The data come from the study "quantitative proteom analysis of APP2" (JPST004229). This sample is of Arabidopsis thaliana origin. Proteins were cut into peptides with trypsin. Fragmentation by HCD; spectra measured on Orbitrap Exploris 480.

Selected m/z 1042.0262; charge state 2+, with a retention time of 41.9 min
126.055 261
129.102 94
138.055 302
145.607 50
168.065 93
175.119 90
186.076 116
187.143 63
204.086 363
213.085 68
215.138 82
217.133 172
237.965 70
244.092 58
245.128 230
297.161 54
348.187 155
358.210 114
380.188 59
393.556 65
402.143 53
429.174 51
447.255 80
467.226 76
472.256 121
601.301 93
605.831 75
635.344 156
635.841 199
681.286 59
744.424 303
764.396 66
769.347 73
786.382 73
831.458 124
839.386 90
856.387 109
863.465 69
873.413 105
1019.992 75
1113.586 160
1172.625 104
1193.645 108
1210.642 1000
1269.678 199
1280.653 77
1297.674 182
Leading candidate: PFLNENASPPNASPSIVNSK
Estimated confidence: firm
Modified residues: none; Molecular formula: C91H143N25O31; Theoretical neutral mass: 2082.0382 Da; Peptide ends: one end was not made by the enzyme; Order taken from the database: P1-F2, N6-A7, P10-A12, P14-I16, N18-K20
Assignments: 129.102 -> y1-H2O; 217.133 -> a2; 244.092 -> NE internal; 245.128 -> b2; 348.187 -> y3; 358.210 -> b3; 429.174 -> NENA internal; 447.255 -> y4; 467.226 -> PPNAS internal; 472.256 -> b4; 601.301 -> b5; 605.831 -> y12++; 744.424 -> y7; 769.347 -> b7-NH3; 786.382 -> b7; 831.458 -> y8; 856.387 -> b8-NH3; 873.413 -> b8; 1113.586 -> y11; 1210.642 -> y12; 1280.653 -> y13-NH3; 1297.674 -> y13